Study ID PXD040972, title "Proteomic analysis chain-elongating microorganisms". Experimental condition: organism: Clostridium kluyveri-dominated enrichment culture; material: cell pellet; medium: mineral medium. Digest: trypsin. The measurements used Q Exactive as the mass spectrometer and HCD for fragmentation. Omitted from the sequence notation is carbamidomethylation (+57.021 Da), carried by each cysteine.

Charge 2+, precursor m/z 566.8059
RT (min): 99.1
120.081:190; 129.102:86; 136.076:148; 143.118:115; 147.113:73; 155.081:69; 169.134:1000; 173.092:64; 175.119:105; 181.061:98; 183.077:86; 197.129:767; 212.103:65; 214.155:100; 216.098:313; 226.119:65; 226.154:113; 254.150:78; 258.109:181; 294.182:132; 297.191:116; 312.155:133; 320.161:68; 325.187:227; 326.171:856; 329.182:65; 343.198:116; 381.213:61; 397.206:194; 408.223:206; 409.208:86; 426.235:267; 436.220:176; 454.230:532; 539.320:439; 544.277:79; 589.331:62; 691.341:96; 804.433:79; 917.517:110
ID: SQLLFSYFK - near certain
Mods: none
Chemical formula: C56H81N11O14
Calculated mass: 1131.5964 Da
Precursor error: +0.7 ppm
Share of listed intensity explained: 20%
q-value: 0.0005
Precursor neutral mass: 1131.597 Da
Stretches of unproven order: S1-Q2, S6-Y7
Peak labels:
120.081 → immonium F
129.102 → y1-18
136.076 → immonium Y
147.113 → y1
216.098 → b2
294.182 → y2
312.155 → b3-17
329.182 → b3
544.277 → y4
589.331 → b5
691.341 → y5
804.433 → y6
917.517 → y7